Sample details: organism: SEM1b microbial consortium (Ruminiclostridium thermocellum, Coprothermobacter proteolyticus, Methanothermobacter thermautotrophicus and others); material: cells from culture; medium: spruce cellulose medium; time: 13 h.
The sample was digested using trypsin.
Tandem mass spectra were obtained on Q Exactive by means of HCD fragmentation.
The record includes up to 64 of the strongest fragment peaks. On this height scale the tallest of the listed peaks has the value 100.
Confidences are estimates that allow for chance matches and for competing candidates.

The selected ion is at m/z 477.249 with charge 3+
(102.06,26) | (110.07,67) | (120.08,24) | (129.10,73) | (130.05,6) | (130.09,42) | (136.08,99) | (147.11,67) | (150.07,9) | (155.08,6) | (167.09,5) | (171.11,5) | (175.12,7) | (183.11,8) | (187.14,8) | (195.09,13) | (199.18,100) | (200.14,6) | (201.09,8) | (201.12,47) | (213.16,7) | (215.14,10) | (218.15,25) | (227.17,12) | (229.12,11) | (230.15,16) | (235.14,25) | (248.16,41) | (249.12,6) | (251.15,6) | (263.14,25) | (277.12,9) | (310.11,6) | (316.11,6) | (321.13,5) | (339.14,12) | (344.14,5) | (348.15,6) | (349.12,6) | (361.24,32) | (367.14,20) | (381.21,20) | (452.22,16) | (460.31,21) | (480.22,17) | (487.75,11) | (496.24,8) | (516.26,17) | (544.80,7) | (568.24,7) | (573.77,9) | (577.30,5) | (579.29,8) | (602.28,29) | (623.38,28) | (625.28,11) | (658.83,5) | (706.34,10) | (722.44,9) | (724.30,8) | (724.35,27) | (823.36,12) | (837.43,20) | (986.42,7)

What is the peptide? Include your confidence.
LIGN(+0.98)GHIVEDYAK
Estimated confidence: near certain, 99%

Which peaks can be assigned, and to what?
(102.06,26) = imm(E) | (110.07,67) = imm(H) | (120.08,24) = n/a | (129.10,73) = y1-H2O+ | (130.05,6) = n/a | (130.09,42) = y1-NH3+ | (136.08,99) = imm(Y) | (147.11,67) = y1+ | (150.07,9) = n/a | (155.08,6) = n/a | (167.09,5) = int. GH-CO | (171.11,5) = int. IG | (175.12,7) = n/a | (183.11,8) = n/a | (187.14,8) = n/a | (195.09,13) = int. GH | (199.18,100) = a2+ | (200.14,6) = y2-H2O+ | (201.09,8) = n/a | (201.12,47) = y2-NH3+ | (213.16,7) = int. IV | (215.14,10) = n/a | (218.15,25) = y2+ | (227.17,12) = b2+ | (229.12,11) = int. VE | (230.15,16) = n/a | (235.14,25) = n/a | (248.16,41) = n/a | (249.12,6) = n/a | (251.15,6) = int. HI | (263.14,25) = n/a | (277.12,9) = n/a | (310.11,6) = int. N(+0.98)GH | (316.11,6) = n/a | (321.13,5) = n/a | (339.14,12) = n/a | (344.14,5) = int. VED | (348.15,6) = n/a | (349.12,6) = n/a | (361.24,32) = n/a | (367.14,20) = int. GN(+0.98)GH | (381.21,20) = y3+ | (452.22,16) = n/a | (460.31,21) = n/a | (480.22,17) = n/a | (487.75,11) = y8++ | (496.24,8) = y4+ | (516.26,17) = y9++ | (544.80,7) = n/a | (568.24,7) = n/a | (573.77,9) = y10++ | (577.30,5) = n/a | (579.29,8) = n/a | (602.28,29) = y11++ | (623.38,28) = n/a | (625.28,11) = y5+ | (658.83,5) = y12++ | (706.34,10) = y6-H2O+ | (722.44,9) = n/a | (724.30,8) = n/a | (724.35,27) = y6+ | (823.36,12) = n/a | (837.43,20) = y7+ | (986.42,7) = n/a

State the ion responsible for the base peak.
Ion: a2+. m/z: 199.18. Corresponds to the first 2 residues (LI), charge 1+, minus CO.

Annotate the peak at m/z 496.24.
The ion at m/z 496.24 is y4+, corresponding to the last 4 residues (DYAK), charge 1+.

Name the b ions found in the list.
b2.

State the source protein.
Gamma-glutamyl phosphate reductase (proA, A3DC22, Acetivibrio thermocellus), residues 403 to 415.